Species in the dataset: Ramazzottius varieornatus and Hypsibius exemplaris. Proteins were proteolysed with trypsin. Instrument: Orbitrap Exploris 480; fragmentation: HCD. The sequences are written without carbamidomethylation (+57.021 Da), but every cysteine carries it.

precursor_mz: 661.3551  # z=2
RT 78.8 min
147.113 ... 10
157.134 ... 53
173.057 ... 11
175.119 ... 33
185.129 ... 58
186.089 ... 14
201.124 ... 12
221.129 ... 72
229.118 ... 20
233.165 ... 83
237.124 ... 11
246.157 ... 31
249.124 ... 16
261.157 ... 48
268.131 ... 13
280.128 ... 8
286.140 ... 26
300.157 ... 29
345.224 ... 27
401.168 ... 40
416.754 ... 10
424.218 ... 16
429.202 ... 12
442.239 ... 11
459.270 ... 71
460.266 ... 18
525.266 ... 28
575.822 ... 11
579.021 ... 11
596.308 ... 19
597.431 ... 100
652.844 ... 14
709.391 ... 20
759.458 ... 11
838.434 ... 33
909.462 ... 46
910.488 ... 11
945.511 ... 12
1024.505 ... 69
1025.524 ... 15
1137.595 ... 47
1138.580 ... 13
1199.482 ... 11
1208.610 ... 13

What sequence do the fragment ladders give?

Precursor (2+) at m/z 661.3551: neutral mass 1320.696 Da.

y ions in order from the C-terminus, measured from water plus a proton (19.018):
y1 147.113: +128.095 = K
y2 261.157: +114.044 = N
y3 424.218: +163.061 = Y
y4 525.266: +101.048 = T
y5 596.308: +71.042 = A
y6 709.391: +113.083 = L/I
y7 838.434: +129.043 = E
y8 909.462: +71.028 = A
y9 1024.505: +115.043 = D
y10 1137.595: +113.090 = L/I
MH+ minus the last y ion: 184.11 = a gap that may be A + L/I (this step gives no order)

Putting the steps together: [gap 184.11]LDAELATYNK. This is not a full sequence. L stands for leucine or isoleucine, which have the same mass.

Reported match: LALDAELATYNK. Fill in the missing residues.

184.11 = LA (calculated 184.121)
Calculated mass 1320.693 Da; observed 1320.696 Da.

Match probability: 0.99
Ion assignments: y1 at 147.113; y2 at 261.157; y3 at 424.218; y4 at 525.266; y5 at 596.308; y6 at 709.391; y7 at 838.434; y8 at 909.462; y9 at 1024.505; y10 at 1137.595; y11 at 1208.610; b2 at 185.129; a2 at 157.134; precursor-NH3^2 at 652.844; internal-ALD at 300.157; internal-LDAE at 429.202